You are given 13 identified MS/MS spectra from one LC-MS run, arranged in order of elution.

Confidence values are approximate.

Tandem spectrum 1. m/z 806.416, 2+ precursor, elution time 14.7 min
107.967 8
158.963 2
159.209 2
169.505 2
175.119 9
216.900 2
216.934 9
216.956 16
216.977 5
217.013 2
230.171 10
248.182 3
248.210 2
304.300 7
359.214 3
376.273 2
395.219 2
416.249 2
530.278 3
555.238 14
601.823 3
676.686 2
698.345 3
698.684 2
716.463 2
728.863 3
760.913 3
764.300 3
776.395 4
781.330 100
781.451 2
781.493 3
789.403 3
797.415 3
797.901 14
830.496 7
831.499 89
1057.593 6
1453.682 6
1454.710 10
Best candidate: (+229.16)-EK(+229.16)DPEGC(+57.02)YR, 95%
Backbone bonds with an ion: 5 of 8 | Source protein: Cytochrome c oxidase assembly factor 7 (Coa7, A6JYU7) | Position in protein: 31-39
Fragment ions:
107.967 8 none
158.963 2 none
159.209 2 none
169.505 2 none
175.119 9 y1
216.900 2 none
216.934 9 none
216.956 16 none
216.977 5 none
217.013 2 none
230.171 10 cleaved tag
248.182 3 none
248.210 2 none
304.300 7 none
359.214 3 b1
376.273 2 none
395.219 2 none
416.249 2 none
530.278 3 none
555.238 14 y4
601.823 3 none
676.686 2 none
698.345 3 none
698.684 2 none
716.463 2 b2
728.863 3 none
760.913 3 none
764.300 3 y6-NH3
776.395 4 none
781.330 100 y6
781.451 2 none
781.493 3 none
789.403 3 none
797.415 3 parent-H2O++
797.901 14 parent-NH3++
830.496 7 none
831.499 89 b3
1057.593 6 b5
1453.682 6 none
1454.710 10 none

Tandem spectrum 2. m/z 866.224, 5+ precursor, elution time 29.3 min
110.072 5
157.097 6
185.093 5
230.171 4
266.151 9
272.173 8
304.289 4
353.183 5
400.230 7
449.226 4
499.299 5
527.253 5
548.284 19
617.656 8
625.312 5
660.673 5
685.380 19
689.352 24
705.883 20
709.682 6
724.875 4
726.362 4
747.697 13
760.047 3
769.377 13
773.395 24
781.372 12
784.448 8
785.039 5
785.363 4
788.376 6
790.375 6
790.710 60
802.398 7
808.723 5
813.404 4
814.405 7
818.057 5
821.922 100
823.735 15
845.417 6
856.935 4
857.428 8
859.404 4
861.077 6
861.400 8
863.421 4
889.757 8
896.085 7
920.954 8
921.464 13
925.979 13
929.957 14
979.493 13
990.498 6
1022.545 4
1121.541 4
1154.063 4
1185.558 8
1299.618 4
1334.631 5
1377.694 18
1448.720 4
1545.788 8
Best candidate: (+229.16)-EEHYHQK(+229.16)PEVDEM(+15.99)NEVESPPAPEETHVWVQPR, 99%
Backbone bonds with an ion: 20 of 31 | Source protein: Cysteine-rich secretory protein LCCL domain containing 2 (Crispld2, A0A0G2JUW3) | Position in protein: 314-345
Fragment ions:
110.072 5 H immonium
157.097 6 SP-CO internal
185.093 5 SP internal
230.171 4 cleaved tag
266.151 9 PPA internal
272.173 8 y2
304.289 4 none
353.183 5 SPPA internal
400.230 7 y3
449.226 4 none
499.299 5 y4
527.253 5 b6++
548.284 19 y14+++
617.656 8 b11+++
625.312 5 b3
660.673 5 b12+++
685.380 19 y5
689.352 24 y11++
705.883 20 b7++
709.682 6 b13+++
724.875 4 y12++
726.362 4 none
747.697 13 b14+++
760.047 3 none
769.377 13 none
773.395 24 y13++
781.372 12 none
784.448 8 y6
785.039 5 none
785.363 4 none
788.376 6 b4
790.375 6 none
790.710 60 b15+++
802.398 7 none
808.723 5 none
813.404 4 y14-NH3++
814.405 7 none
818.057 5 none
821.922 100 y14++
823.735 15 b16+++
845.417 6 none
856.935 4 none
857.428 8 none
859.404 4 none
861.077 6 none
861.400 8 none
863.421 4 none
889.757 8 none
896.085 7 none
920.954 8 y16-H2O++
921.464 13 y16-H2O++ 13C
925.979 13 b11++
929.957 14 y16++
979.493 13 y17++
990.498 6 b12++
1022.545 4 none
1121.541 4 none
1154.063 4 none
1185.558 8 b15++
1299.618 4 b17++
1334.631 5 b18-NH3++
1377.694 18 y11
1448.720 4 y12
1545.788 8 y13

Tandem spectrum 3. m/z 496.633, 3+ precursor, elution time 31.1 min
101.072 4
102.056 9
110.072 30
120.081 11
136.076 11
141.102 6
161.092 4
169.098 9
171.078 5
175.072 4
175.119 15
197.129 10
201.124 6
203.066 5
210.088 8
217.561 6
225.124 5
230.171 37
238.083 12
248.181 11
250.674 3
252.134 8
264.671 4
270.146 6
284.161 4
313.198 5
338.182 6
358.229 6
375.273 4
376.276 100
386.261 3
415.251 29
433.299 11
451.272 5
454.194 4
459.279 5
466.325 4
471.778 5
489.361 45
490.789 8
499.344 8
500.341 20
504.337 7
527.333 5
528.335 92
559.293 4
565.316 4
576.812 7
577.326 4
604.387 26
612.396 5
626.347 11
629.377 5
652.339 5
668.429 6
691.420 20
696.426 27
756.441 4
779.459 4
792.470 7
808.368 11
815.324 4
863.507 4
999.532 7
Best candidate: (+229.16)-QGLPATSDIK(+229.16), 99%
Backbone bonds with an ion: 9 of 9 | Source protein: Phospholipid-transporting ATPase (Atp8a1, A6JDA0) | Position in protein: 198-207
Fragment ions:
101.072 4 Q immonium
102.056 9 none
110.072 30 none
120.081 11 none
136.076 11 none
141.102 6 PA-CO internal
161.092 4 none
169.098 9 PA internal
171.078 5 none
175.072 4 SD-CO internal
175.119 15 none
197.129 10 none
201.124 6 none
203.066 5 SD internal
210.088 8 none
217.561 6 none
225.124 5 none
230.171 37 cleaved tag
238.083 12 none
248.181 11 none
250.674 3 none
252.134 8 PAT-H2O internal
264.671 4 none
270.146 6 PAT internal
284.161 4 none
313.198 5 none
338.182 6 none
358.229 6 b1
375.273 4 none
376.276 100 y1
386.261 3 none
415.251 29 b2
433.299 11 none
451.272 5 none
454.194 4 none
459.279 5 none
466.325 4 none
471.778 5 y7-H2O++
489.361 45 y2
490.789 8 none
499.344 8 none
500.341 20 a3
504.337 7 none
527.333 5 none
528.335 92 b3
559.293 4 none
565.316 4 none
576.812 7 none
577.326 4 none
604.387 26 y3
612.396 5 none
626.347 11 none
629.377 5 none
652.339 5 none
668.429 6 a5
691.420 20 y4
696.426 27 b5
756.441 4 none
779.459 4 b6-H2O
792.470 7 y5
808.368 11 none
815.324 4 none
863.507 4 y6
999.532 7 b8

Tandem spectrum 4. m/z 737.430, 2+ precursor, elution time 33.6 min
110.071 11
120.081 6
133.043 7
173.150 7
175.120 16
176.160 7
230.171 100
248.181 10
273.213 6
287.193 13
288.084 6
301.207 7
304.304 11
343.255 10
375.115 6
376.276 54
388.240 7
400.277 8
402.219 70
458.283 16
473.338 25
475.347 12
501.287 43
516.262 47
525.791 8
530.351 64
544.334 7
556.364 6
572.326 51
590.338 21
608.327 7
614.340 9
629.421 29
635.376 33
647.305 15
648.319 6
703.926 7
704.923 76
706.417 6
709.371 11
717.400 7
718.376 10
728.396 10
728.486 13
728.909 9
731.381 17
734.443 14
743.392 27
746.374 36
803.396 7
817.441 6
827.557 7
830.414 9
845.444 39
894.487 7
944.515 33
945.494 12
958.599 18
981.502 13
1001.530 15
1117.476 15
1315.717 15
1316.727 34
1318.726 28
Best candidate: (+229.16)-GGGDMVVVGPK(+229.16), 99%
Backbone bonds with an ion: 8 of 10
Fragment ions:
110.071 11 none
120.081 6 none
133.043 7 none
173.150 7 none
175.120 16 none
176.160 7 none
230.171 100 cleaved tag
248.181 10 none
273.213 6 none
287.193 13 b1
288.084 6 none
301.207 7 none
304.304 11 none
343.255 10 none
375.115 6 none
376.276 54 y1
388.240 7 none
400.277 8 none
402.219 70 none
458.283 16 none
473.338 25 none
475.347 12 none
501.287 43 none
516.262 47 b4
525.791 8 none
530.351 64 y3
544.334 7 none
556.364 6 none
572.326 51 none
590.338 21 none
608.327 7 none
614.340 9 none
629.421 29 y4
635.376 33 none
647.305 15 b5
648.319 6 none
703.926 7 none
704.923 76 none
706.417 6 none
709.371 11 none
717.400 7 none
718.376 10 a6
728.396 10 none
728.486 13 y5
728.909 9 parent-NH3++
731.381 17 none
734.443 14 none
743.392 27 none
746.374 36 b6
803.396 7 none
817.441 6 a7
827.557 7 y6
830.414 9 none
845.444 39 b7
894.487 7 none
944.515 33 b8
945.494 12 none
958.599 18 y7
981.502 13 none
1001.530 15 b9
1117.476 15 none
1315.717 15 none
1316.727 34 none
1318.726 28 none
Likely also present: (+229.16)-ASPEESDGDLSC(+57.02)VC(+57.02)VK(+229.16) [z=3] - b2 388.240, y2 475.347, b4 614.340, y3 635.376, y4 734.443, b6 830.414

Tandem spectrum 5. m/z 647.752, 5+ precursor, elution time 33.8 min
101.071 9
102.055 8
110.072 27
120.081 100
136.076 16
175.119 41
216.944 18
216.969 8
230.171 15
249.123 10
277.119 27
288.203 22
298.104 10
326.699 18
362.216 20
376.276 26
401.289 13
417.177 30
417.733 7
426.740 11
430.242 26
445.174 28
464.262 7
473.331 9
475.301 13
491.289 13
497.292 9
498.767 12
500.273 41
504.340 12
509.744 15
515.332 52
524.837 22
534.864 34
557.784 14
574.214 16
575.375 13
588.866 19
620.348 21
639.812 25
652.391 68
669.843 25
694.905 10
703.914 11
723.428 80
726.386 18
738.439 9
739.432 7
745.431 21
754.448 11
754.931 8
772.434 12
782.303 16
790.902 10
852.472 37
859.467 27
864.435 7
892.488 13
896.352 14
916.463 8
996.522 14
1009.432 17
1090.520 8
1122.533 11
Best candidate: (+229.16)-HK(+229.16)PGAVQETTFELGGDIHSGTALPASR, 99%
Backbone bonds with an ion: 13 of 26
Fragment ions:
101.071 9 Q immonium
102.055 8 E immonium
110.072 27 H immonium
120.081 100 F immonium
136.076 16 none
175.119 41 y1
216.944 18 none
216.969 8 none
230.171 15 cleaved tag
249.123 10 none
277.119 27 none
288.203 22 none
298.104 10 none
326.699 18 none
362.216 20 none
376.276 26 none
401.289 13 none
417.177 30 none
417.733 7 none
426.740 11 none
430.242 26 y4
445.174 28 none
464.262 7 none
473.331 9 none
475.301 13 b5++
491.289 13 none
497.292 9 none
498.767 12 y10++
500.273 41 none
504.340 12 none
509.744 15 none
515.332 52 none
524.837 22 b6++
534.864 34 none
557.784 14 none
574.214 16 none
575.375 13 none
588.866 19 b7++
620.348 21 none
639.812 25 none
652.391 68 none
669.843 25 y14++
694.905 10 b9-H2O++
703.914 11 b9++
723.428 80 none
726.386 18 y15++
738.439 9 none
739.432 7 none
745.431 21 b10-H2O++
754.448 11 b10++
754.931 8 none
772.434 12 y8
782.303 16 none
790.902 10 y16++
852.472 37 none
859.467 27 y9
864.435 7 y17++
892.488 13 b12++
896.352 14 none
916.463 8 none
996.522 14 y10
1009.432 17 none
1090.520 8 none
1122.533 11 none

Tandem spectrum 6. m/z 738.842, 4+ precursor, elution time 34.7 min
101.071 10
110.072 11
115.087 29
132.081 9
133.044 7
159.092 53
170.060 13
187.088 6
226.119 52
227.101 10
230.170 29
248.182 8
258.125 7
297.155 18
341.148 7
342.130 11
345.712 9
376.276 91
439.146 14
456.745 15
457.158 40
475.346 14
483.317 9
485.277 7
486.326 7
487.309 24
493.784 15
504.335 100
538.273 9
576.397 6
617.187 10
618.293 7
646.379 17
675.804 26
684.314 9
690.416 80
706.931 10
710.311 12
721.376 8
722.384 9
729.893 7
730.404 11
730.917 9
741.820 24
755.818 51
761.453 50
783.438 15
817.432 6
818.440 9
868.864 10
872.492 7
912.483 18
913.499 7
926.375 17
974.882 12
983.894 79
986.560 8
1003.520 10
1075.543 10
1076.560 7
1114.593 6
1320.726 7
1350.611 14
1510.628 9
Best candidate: (+229.16)-GPVYHEYC(+57.02)DC(+57.02)PEDDPQAWQK(+229.16), 99%
Backbone bonds with an ion: 15 of 19 | Source protein: Protein O-glucosyltransferase 3 (Poglut3, Q566E5) | Position in protein: 134-153
Fragment ions:
101.071 10 Q immonium
110.072 11 H immonium
115.087 29 none
132.081 9 none
133.044 7 C(cam) immonium
159.092 53 W immonium
170.060 13 none
187.088 6 none
226.119 52 PQ internal
227.101 10 none
230.170 29 cleaved tag
248.182 8 none
258.125 7 AW internal
297.155 18 PQA internal
341.148 7 DPQ internal
342.130 11 PED internal
345.712 9 y3++
376.276 91 y1
439.146 14 none
456.745 15 b6++
457.158 40 PEDD internal
475.346 14 none
483.317 9 b3
485.277 7 y6-NH3++
486.326 7 y2-H2O
487.309 24 y2-NH3
493.784 15 y6++
504.335 100 y2
538.273 9 b7++
576.397 6 none
617.187 10 none
618.293 7 b8++
646.379 17 b4
675.804 26 b9++
684.314 9 none
690.416 80 y3
706.931 10 none
710.311 12 none
721.376 8 none
722.384 9 none
729.893 7 none
730.404 11 none
730.917 9 none
741.820 24 none
755.818 51 b10++
761.453 50 y4
783.438 15 b5
817.432 6 none
818.440 9 none
868.864 10 b12++
872.492 7 y5-NH3
912.483 18 b6
913.499 7 none
926.375 17 b13++
974.882 12 b14-H2O++
983.894 79 b14++
986.560 8 y6
1003.520 10 none
1075.543 10 b7
1076.560 7 none
1114.593 6 none
1320.726 7 none
1350.611 14 b9
1510.628 9 b10

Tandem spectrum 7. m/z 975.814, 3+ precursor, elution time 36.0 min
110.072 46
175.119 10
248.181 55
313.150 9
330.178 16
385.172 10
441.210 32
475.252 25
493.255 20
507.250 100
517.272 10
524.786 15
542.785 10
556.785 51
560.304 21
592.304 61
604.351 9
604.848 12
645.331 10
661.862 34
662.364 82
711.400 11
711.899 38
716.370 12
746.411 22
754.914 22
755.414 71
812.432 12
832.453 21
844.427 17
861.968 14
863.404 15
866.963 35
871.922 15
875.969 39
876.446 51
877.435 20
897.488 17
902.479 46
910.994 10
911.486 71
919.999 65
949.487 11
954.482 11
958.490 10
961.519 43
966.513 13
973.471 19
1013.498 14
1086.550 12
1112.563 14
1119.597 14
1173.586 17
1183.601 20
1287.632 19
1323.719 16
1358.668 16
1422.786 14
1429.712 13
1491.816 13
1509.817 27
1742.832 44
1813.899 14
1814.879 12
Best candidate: (+229.16)-M(+15.99)AEIGEHVAPSEAANSLEQAQAAAER, 99%
Backbone bonds with an ion: 14 of 25 | Source protein: Multifunctional protein CAD (Cad, A0A8I5ZMM2) | Position in protein: 601-626
Fragment ions:
110.072 46 H immonium
175.119 10 y1
248.181 55 none
313.150 9 none
330.178 16 none
385.172 10 APSE internal
441.210 32 none
475.252 25 none
493.255 20 none
507.250 100 b7++
517.272 10 y5
524.786 15 none
542.785 10 none
556.785 51 b8++
560.304 21 none
592.304 61 b9++
604.351 9 none
604.848 12 none
645.331 10 y6
661.862 34 none
662.364 82 none
711.400 11 none
711.899 38 none
716.370 12 y7
746.411 22 none
754.914 22 none
755.414 71 none
812.432 12 b6-CH4SO
832.453 21 none
844.427 17 y8
861.968 14 none
863.404 15 y17-NH3++
866.963 35 none
871.922 15 y17++
875.969 39 none
876.446 51 none
877.435 20 none
897.488 17 none
902.479 46 none
910.994 10 none
911.486 71 none
919.999 65 none
949.487 11 none
954.482 11 parent-CH4SO+++
958.490 10 none
961.519 43 none
966.513 13 none
973.471 19 y9
1013.498 14 b7
1086.550 12 y10
1112.563 14 b8
1119.597 14 b9-CH4SO
1173.586 17 y11
1183.601 20 b9
1287.632 19 y12
1323.719 16 none
1358.668 16 y13
1422.786 14 none
1429.712 13 y14
1491.816 13 none
1509.817 27 none
1742.832 44 y17
1813.899 14 none
1814.879 12 none

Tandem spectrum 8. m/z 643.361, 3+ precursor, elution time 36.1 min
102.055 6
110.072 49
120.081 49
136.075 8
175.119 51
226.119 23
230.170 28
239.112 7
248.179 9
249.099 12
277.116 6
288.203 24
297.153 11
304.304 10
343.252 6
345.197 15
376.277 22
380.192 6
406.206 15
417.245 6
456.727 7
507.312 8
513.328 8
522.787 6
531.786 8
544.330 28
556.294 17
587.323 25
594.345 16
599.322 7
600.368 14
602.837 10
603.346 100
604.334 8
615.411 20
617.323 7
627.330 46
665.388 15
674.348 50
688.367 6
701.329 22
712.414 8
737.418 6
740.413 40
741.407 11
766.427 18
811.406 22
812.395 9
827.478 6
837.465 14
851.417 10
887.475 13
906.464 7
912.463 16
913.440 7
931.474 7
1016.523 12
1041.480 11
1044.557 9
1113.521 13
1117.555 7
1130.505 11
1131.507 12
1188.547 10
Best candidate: (+229.16)-DLVSSEALFHSHK(+229.16), 99%
Backbone bonds with an ion: 8 of 12 | Source protein: Spectrin alpha chain, erythrocytic 1 (Spta1, D4A678) | Position in protein: 293-305
Fragment ions:
102.055 6 E immonium
110.072 49 H immonium
120.081 49 F immonium
136.075 8 none
175.119 51 none
226.119 23 none
230.170 28 none
239.112 7 none
248.179 9 none
249.099 12 none
277.116 6 none
288.203 24 none
297.153 11 none
304.304 10 none
343.252 6 none
345.197 15 b1
376.277 22 y1
380.192 6 none
406.206 15 none
417.245 6 none
456.727 7 none
507.312 8 none
513.328 8 y2
522.787 6 none
531.786 8 none
544.330 28 none
556.294 17 none
587.323 25 none
594.345 16 none
599.322 7 y8++
600.368 14 y3
602.837 10 none
603.346 100 none
604.334 8 none
615.411 20 none
617.323 7 none
627.330 46 none
665.388 15 none
674.348 50 none
688.367 6 none
701.329 22 none
712.414 8 none
737.418 6 y4
740.413 40 none
741.407 11 none
766.427 18 none
811.406 22 none
812.395 9 none
827.478 6 none
837.465 14 none
851.417 10 none
887.475 13 none
906.464 7 none
912.463 16 none
913.440 7 none
931.474 7 b7
1016.523 12 none
1041.480 11 none
1044.557 9 b8
1113.521 13 none
1117.555 7 none
1130.505 11 none
1131.507 12 none
1188.547 10 none
Likely also present: (+229.16)-DPNALFETHGAEEIR [z=3] - y2 288.203, y5 617.323, b6 887.475, y9 1041.480, b8 1117.555, y10 1188.547

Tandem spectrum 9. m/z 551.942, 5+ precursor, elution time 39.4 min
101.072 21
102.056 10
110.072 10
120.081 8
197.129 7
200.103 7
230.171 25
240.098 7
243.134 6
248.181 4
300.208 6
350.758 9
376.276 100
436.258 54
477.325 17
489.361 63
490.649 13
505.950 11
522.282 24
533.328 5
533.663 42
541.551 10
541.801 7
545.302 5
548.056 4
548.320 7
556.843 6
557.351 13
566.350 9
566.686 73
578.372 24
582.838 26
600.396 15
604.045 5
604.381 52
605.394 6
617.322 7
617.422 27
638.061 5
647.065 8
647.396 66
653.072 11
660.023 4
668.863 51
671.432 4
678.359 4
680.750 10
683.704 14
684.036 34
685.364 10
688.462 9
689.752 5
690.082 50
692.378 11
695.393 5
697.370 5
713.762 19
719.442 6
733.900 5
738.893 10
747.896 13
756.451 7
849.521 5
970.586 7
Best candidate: (+229.16)-LK(+229.16)PAEDK(+229.16)EVLEQAQIK(+229.16), 99%
Backbone bonds with an ion: 11 of 15 | Source protein: Solute carrier family 38 member 10 (Slc38a10, E9PT23) | Position in protein: 445-460
Fragment ions:
101.072 21 Q immonium
102.056 10 E immonium
110.072 10 none
120.081 8 none
197.129 7 none
200.103 7 QA internal
230.171 25 cleaved tag
240.098 7 none
243.134 6 LE internal
248.181 4 none
300.208 6 none
350.758 9 b2++
376.276 100 y1
436.258 54 none
477.325 17 none
489.361 63 y2
490.649 13 b7+++
505.950 11 none
522.282 24 none
533.328 5 none
533.663 42 b8+++
541.551 10 none
541.801 7 none
545.302 5 none
548.056 4 none
548.320 7 none
556.843 6 b6++
557.351 13 none
566.350 9 none
566.686 73 b9+++
578.372 24 none
582.838 26 none
600.396 15 y3-NH3
604.045 5 none
604.381 52 b10+++
605.394 6 none
617.322 7 none
617.422 27 y3
638.061 5 none
647.065 8 none
647.396 66 b11+++
653.072 11 none
660.023 4 none
668.863 51 none
671.432 4 y4-NH3
678.359 4 none
680.750 10 none
683.704 14 none
684.036 34 none
685.364 10 none
688.462 9 y4
689.752 5 none
690.082 50 b12+++
692.378 11 none
695.393 5 none
697.370 5 none
713.762 19 b13+++
719.442 6 none
733.900 5 none
738.893 10 none
747.896 13 none
756.451 7 b14+++
849.521 5 b9++
970.586 7 b11++

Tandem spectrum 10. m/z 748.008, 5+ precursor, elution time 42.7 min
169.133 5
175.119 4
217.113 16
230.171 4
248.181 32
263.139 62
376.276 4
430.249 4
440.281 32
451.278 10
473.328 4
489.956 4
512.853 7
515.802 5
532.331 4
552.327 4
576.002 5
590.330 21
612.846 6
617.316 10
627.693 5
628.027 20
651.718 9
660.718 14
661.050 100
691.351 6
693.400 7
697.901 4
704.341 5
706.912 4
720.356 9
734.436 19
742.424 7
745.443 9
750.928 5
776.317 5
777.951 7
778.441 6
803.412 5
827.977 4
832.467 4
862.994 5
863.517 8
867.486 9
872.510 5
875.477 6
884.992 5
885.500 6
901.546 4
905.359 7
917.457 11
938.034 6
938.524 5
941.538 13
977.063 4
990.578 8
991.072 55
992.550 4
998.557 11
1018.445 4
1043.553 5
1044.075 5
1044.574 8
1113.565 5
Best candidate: (+229.16)-ADSNSVGGPVPSSSGILEQGLSPGDSSPPK(+229.16)PK(+229.16), 90%
Backbone bonds with an ion: 11 of 31 | Source protein: Rho GTPase-activating protein 17 (Arhgap17, Q99N37) | Position in protein: 549-580
Fragment ions:
169.133 5 none
175.119 4 none
217.113 16 none
230.171 4 cleaved tag
248.181 32 none
263.139 62 none
376.276 4 y1
430.249 4 none
440.281 32 none
451.278 10 none
473.328 4 y2
489.956 4 y10+++
512.853 7 y5++
515.802 5 none
532.331 4 none
552.327 4 none
576.002 5 none
590.330 21 none
612.846 6 none
617.316 10 b4
627.693 5 none
628.027 20 none
651.718 9 none
660.718 14 none
661.050 100 none
691.351 6 none
693.400 7 none
697.901 4 none
704.341 5 b5
706.912 4 none
720.356 9 none
734.436 19 y10++
742.424 7 none
745.443 9 none
750.928 5 none
776.317 5 none
777.951 7 y11++
778.441 6 none
803.412 5 b6
827.977 4 none
832.467 4 none
862.994 5 y13++
863.517 8 none
867.486 9 none
872.510 5 none
875.477 6 none
884.992 5 none
885.500 6 none
901.546 4 none
905.359 7 none
917.457 11 b8
938.034 6 none
938.524 5 none
941.538 13 none
977.063 4 none
990.578 8 none
991.072 55 none
992.550 4 none
998.557 11 none
1018.445 4 none
1043.553 5 none
1044.075 5 none
1044.574 8 none
1113.565 5 b10

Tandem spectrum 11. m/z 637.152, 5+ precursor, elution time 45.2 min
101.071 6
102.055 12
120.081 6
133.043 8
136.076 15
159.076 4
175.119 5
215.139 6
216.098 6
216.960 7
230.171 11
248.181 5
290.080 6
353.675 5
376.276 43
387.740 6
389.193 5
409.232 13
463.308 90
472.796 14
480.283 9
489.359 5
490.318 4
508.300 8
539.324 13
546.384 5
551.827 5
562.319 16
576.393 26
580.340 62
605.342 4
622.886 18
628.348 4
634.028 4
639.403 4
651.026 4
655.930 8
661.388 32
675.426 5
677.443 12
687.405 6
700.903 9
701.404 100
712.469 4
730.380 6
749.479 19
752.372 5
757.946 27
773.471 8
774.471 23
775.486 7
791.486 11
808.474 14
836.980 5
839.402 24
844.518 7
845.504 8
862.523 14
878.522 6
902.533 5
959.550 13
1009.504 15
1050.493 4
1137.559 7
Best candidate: (+229.16)-IK(+229.16)EDGTGIELTGTGSC(+57.02)EIANTLSK(+229.16), 99%
Backbone bonds with an ion: 13 of 23
Fragment ions:
101.071 6 none
102.055 12 E immonium
120.081 6 none
133.043 8 C(cam) immonium
136.076 15 none
159.076 4 GT internal
175.119 5 none
215.139 6 LT internal
216.098 6 NT internal
216.960 7 none
230.171 11 cleaved tag
248.181 5 none
290.080 6 C(+57.02)E internal
353.675 5 none
376.276 43 y1
387.740 6 none
389.193 5 none
409.232 13 none
463.308 90 y2
472.796 14 b4++
480.283 9 none
489.359 5 none
490.318 4 none
508.300 8 none
539.324 13 none
546.384 5 none
551.827 5 b6++
562.319 16 none
576.393 26 y3
580.340 62 b7++
605.342 4 none
622.886 18 none
628.348 4 none
634.028 4 none
639.403 4 none
651.026 4 none
655.930 8 none
661.388 32 none
675.426 5 none
677.443 12 y4
687.405 6 none
700.903 9 none
701.404 100 b9++
712.469 4 none
730.380 6 none
749.479 19 none
752.372 5 none
757.946 27 b10++
773.471 8 y5-H2O
774.471 23 none
775.486 7 none
791.486 11 y5
808.474 14 b11++
836.980 5 b12++
839.402 24 none
844.518 7 y6-H2O
845.504 8 none
862.523 14 y6
878.522 6 none
902.533 5 none
959.550 13 none
1009.504 15 none
1050.493 4 none
1137.559 7 none
Likely also present: (+229.16)-GFQVLQGISEDVPHR [z=3] - y1 175.119, y3 409.232, y4 508.300, b3 562.319, b4 661.388, y6 752.372, b5 774.471, y7 839.402, b6 902.533, b7 959.550, y9 1009.504, y10 1137.559

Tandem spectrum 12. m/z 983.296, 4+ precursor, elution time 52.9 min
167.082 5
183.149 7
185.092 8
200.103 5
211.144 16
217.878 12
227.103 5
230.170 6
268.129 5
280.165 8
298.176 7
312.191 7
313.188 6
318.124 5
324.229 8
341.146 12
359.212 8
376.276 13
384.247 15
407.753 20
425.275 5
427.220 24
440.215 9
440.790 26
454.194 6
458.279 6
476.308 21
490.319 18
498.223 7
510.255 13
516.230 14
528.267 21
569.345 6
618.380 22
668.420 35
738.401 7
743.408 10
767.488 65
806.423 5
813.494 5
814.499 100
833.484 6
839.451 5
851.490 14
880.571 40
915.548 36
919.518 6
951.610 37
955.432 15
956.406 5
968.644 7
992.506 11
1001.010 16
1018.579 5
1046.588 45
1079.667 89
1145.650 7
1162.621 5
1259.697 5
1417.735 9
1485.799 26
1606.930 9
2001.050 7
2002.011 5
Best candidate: (+229.16)-EPLVVIAQPSLETPLLPSTTEPENVMTPVQNK(+229.16), 99%
Backbone bonds with an ion: 18 of 31 | Source protein: Copper-transporting ATPase 1 (Atp7a, P70705) | Position in protein: 450-481
Fragment ions:
167.082 5 PS-H2O internal
183.149 7 PL-CO internal
185.092 8 PS internal
200.103 5 AQ internal
211.144 16 PL internal
217.878 12 none
227.103 5 EP internal
230.170 6 cleaved tag
268.129 5 none
280.165 8 PSL-H2O internal
298.176 7 PSL internal
312.191 7 TPL internal
313.188 6 IAQ internal
318.124 5 none
324.229 8 PLL internal
341.146 12 PEN internal
359.212 8 b1
376.276 13 y1
384.247 15 none
407.753 20 y5++
425.275 5 TPLL internal
427.220 24 PSLE internal
440.215 9 PENV internal
440.790 26 none
454.194 6 none
458.279 6 y6++
476.308 21 none
490.319 18 y2
498.223 7 none
510.255 13 none
516.230 14 PSTTE internal
528.267 21 PSLET internal
569.345 6 b3
618.380 22 y3
668.420 35 b4
738.401 7 none
743.408 10 y11++
767.488 65 b5
806.423 5 none
813.494 5 none
814.499 100 y5
833.484 6 none
839.451 5 none
851.490 14 none
880.571 40 b6
915.548 36 y6
919.518 6 none
951.610 37 b7
955.432 15 none
956.406 5 none
968.644 7 none
992.506 11 y16-NH3++
1001.010 16 y16++
1018.579 5 none
1046.588 45 y7
1079.667 89 b8
1145.650 7 y8
1162.621 5 y19++
1259.697 5 y9
1417.735 9 y24-NH3++
1485.799 26 y11
1606.930 9 b13
2001.050 7 none
2002.011 5 none

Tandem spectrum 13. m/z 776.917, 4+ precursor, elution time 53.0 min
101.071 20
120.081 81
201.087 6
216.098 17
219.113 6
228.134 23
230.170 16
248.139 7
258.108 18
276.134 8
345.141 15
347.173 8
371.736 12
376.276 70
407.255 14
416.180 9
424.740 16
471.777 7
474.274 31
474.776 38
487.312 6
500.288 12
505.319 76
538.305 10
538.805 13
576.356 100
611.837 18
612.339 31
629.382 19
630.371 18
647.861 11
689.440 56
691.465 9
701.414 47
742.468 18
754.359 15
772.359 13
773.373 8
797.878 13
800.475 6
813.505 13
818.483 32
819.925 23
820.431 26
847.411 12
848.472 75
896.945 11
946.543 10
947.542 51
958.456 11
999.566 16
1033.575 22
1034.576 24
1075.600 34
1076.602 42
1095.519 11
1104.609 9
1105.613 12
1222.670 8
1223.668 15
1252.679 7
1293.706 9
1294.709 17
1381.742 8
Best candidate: (+229.16)-TANLLAEGLSLVVSPDSIHSVAPENEGR, 90%
Backbone bonds with an ion: 11 of 27 | Source protein: Transmembrane protein 43 (Tmem43, Q5XIP9) | Position in protein: 60-87
Fragment ions:
101.071 20 none
120.081 81 none
201.087 6 none
216.098 17 none
219.113 6 none
228.134 23 none
230.170 16 cleaved tag
248.139 7 none
258.108 18 none
276.134 8 none
345.141 15 none
347.173 8 none
371.736 12 none
376.276 70 none
407.255 14 none
416.180 9 none
424.740 16 none
471.777 7 none
474.274 31 none
474.776 38 none
487.312 6 none
500.288 12 none
505.319 76 none
538.305 10 none
538.805 13 none
576.356 100 none
611.837 18 none
612.339 31 none
629.382 19 b4
630.371 18 none
647.861 11 none
689.440 56 none
691.465 9 none
701.414 47 none
742.468 18 b5
754.359 15 y14++
772.359 13 y7
773.373 8 none
797.878 13 y15++
800.475 6 none
813.505 13 b6
818.483 32 none
819.925 23 none
820.431 26 none
847.411 12 y16++
848.472 75 none
896.945 11 y17++
946.543 10 none
947.542 51 none
958.456 11 y9
999.566 16 b8
1033.575 22 none
1034.576 24 none
1075.600 34 none
1076.602 42 none
1095.519 11 y10
1104.609 9 none
1105.613 12 none
1222.670 8 none
1223.668 15 none
1252.679 7 none
1293.706 9 none
1294.709 17 none
1381.742 8 none
Likely also present: (+229.16)-ITGEAFVQFASQELAEK(+229.16) [z=3] - y1 376.276, y2 505.319, y3 576.356, b4 630.371, y4 689.440, y5 818.483, b6 848.472, y6 946.543, b7 947.542, y7 1033.575, b8 1075.600, y8 1104.609, b9 1222.670, b10 1293.706

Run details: Origin (species): Rattus norvegicus. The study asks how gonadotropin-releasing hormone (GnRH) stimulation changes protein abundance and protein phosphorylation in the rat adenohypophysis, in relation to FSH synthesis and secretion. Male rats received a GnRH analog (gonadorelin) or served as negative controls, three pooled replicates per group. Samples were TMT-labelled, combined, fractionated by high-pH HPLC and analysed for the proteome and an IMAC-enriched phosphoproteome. Experimental condition: material: adenohypophysis; multiplexed conditions: negative control and GnRH (gonadorelin) treated. enzyme=trypsin. Spectra were recorded on Q Exactive HF using HCD fragmentation.